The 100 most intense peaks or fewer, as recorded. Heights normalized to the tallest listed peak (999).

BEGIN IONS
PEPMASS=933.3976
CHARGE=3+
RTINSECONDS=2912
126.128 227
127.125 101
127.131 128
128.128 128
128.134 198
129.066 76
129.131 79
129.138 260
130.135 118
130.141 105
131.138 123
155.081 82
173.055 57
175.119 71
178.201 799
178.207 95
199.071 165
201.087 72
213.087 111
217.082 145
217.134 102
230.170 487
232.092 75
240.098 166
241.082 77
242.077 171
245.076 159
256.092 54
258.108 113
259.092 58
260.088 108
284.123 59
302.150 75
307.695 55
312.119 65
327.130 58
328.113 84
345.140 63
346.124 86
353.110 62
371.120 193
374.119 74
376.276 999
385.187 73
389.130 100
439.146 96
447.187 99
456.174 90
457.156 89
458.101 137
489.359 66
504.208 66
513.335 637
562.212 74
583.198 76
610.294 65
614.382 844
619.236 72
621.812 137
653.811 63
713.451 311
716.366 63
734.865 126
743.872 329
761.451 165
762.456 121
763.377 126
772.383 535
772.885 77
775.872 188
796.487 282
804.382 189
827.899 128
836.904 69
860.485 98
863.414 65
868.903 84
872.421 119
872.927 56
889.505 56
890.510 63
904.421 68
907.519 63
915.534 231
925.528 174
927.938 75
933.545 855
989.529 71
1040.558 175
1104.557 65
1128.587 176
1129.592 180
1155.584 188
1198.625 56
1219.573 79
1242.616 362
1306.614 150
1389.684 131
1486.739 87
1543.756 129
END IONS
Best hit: DGSEQTDEEAEGPFSDDEM[Oxidation]VTHK[TMT6plex]
Posterior probability: 0.99
Alternatives: none found
Modified residues: oxidation on M19 and a TMT 6/10/11-plex tag on K23
Molecular formula: C111[13C]4H173N28[15N]O50S
Backbone bonds with an ion: 16 of 22
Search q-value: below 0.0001
Protein match: Receptor expression-enhancing protein 3 (Reep3, Q99KK1)
Taxon: Mus musculus
Observed mass: 2797.171 Da
Order taken from the database: D1-G2, Q5-E9, P13-F14
Fragment assignments: 126.128 [reporter], 127.125 [reporter], 127.131 [reporter], 128.128 [reporter], 128.134 [reporter], 129.131 [reporter], 129.138 [reporter], 130.135 [reporter], 130.141 [reporter], 131.138 [reporter], 173.055 [b2], 230.170 [intact tag], 232.092 [a3], 240.098 [internal AEG-H2O], 242.077 [b3-H2O], 258.108 [internal AEG], 260.088 [b3], 284.123 [internal EGP], 302.150 [internal GPF], 307.695 [y3++], 327.130 [internal SEQ-H2O], 328.113 [internal TDE-H2O], 345.140 [internal SEQ], 346.124 [internal TDE], 371.120 [b4-H2O], 374.119 [internal DEE], 376.276 [y1], 389.130 [b4], 447.187 [internal PFSD], 513.335 [y2], 562.212 [internal PFSDD], 610.294 [y8++], 614.382 [y3], 621.812 [y9-CH4SO++], 653.811 [y9++], 713.451 [y4], 743.872 [y11-CH4SO++], 772.383 [y12-CH4SO++], 772.885 [y12-CH4SO++ isotope], 775.872 [y11++], 796.487 [y5-CH4SO], 804.382 [y12++], 836.904 [y13-CH4SO++], 860.485 [y5], 868.903 [y13++], 872.421 [y14-CH4SO++], 872.927 [y14-CH4SO++ isotope], 904.421 [y14++], 925.528 [y6-CH4SO], 989.529 [y6], 1040.558 [y7-CH4SO], 1104.557 [y7], 1155.584 [y8-CH4SO], 1219.573 [y8], 1242.616 [y9-CH4SO], 1306.614 [y9], 1389.684 [y10-CH4SO], 1486.739 [y11-CH4SO], 1543.756 [y12-CH4SO]

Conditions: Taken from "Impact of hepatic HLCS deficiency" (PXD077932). The sample comes from Mus musculus. Recorded for this sample: run type: fraction series; material: liver; genotype: Hlcs floxed; time: 24 h fasted; tmt mix: eGFP-injected control and iCre-injected Hlcs liver knockout; fraction: 24. Enzymatic digestion was performed using trypsin. Fragmentation by HCD; spectra measured on Orbitrap Fusion Lumos.